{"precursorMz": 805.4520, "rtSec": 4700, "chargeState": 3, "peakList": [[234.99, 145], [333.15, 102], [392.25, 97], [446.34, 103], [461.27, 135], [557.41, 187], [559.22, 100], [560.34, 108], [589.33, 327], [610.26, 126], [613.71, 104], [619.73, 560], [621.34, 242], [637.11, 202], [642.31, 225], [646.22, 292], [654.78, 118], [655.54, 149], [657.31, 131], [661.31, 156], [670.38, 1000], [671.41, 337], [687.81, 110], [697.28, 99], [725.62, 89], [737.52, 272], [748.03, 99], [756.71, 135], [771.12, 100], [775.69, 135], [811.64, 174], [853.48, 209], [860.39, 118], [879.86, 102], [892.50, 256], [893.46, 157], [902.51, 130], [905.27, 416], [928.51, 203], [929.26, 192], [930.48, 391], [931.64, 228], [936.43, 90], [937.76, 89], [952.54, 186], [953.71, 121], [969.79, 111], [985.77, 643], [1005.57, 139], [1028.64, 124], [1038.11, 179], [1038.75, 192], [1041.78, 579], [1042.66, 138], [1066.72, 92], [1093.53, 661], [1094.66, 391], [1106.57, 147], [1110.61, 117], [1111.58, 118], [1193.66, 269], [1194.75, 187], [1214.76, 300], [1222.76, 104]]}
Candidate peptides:
1. TAERVLPYYKSTIVPHILKGE 99%
Modifications: none
Formula: C112H180N28O31
Explained intensity: 49%
Bond coverage: 12 of 20
Protein match: Phosphoglycerate mutase (gpm1, P36623)
Residues: 136-156
Taxon: Schizosaccharomyces pombe
Specificity: one end was not made by the enzyme
Residues the ladder does not order: T1-V5, P7-Y8, P15-H16, K19-E21
Peak labels:
y3 333.15
y4 446.34
b5 557.41
y5 559.22
b16+++ or y16+++ 619.73
b11++ 654.78
y12++ 661.31
b6 670.38
b6 13C 671.41
b14++ 811.64
y8 892.50
y8 13C 893.46
a8 902.51
b16++ 928.51
b8 930.48
b8 13C 931.64
y9 1005.57
b18++ 1041.78
b9 1093.53
b9 13C 1094.66
y10 1106.57
y11 1193.66
y11 13C 1194.75

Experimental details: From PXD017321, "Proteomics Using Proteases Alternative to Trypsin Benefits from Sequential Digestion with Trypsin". The sample analysed here came from Schizosaccharomyces pombe OY26. Experimental condition: strain: oy26; material: whole cell lysate; extract: in-gel digest with GluC. Digestion: Glu-C. For these measurements the instrument was LTQ Orbitrap Elite and fragmentation was done by CID. Fragment m/z values are accurate only to about 0.5.